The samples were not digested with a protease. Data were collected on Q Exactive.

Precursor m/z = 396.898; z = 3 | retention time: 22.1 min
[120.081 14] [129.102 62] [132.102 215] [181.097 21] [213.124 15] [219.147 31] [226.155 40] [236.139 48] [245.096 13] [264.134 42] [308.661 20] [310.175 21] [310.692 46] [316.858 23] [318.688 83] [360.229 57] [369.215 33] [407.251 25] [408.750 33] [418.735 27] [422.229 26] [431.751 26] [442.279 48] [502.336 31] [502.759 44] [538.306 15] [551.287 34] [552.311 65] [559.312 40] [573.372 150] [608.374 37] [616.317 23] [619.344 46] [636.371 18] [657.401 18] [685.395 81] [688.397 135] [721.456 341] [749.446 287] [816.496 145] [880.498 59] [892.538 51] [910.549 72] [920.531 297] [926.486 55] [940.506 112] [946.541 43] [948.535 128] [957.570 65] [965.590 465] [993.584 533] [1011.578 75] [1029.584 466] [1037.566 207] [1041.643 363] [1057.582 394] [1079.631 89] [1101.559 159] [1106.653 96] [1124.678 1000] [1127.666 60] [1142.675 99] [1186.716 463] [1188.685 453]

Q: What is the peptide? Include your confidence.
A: {"M[Oxidation]PKKDARTLL": 0.99}

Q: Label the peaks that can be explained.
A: 132.102 y1, 181.097 b2-64, 245.096 b2, 308.661 b5(2+), 408.750 y7(2+), 422.229 b7(2+), 502.336 y4, 552.311 b5-64, 573.372 y5, 616.317 b5, 688.397 y6, 816.496 y7, 880.498 b8-64, 926.486 b8-18, 993.584 b9-64, 1029.584 a9, 1041.643 y9, 1057.582 b9, 1188.685 prec

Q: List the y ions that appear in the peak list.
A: y1, y4, y5, y6, y7 and y9.

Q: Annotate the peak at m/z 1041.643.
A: The m/z 1041.643 peak is y9, meaning the last 9 residues (PKKDARTLL), charge 1+.

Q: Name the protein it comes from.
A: General transcription factor IIE subunit 1 (GTF2E1, P29083), residues 168 to 177.

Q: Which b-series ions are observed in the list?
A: b2, b5, b7 and b9.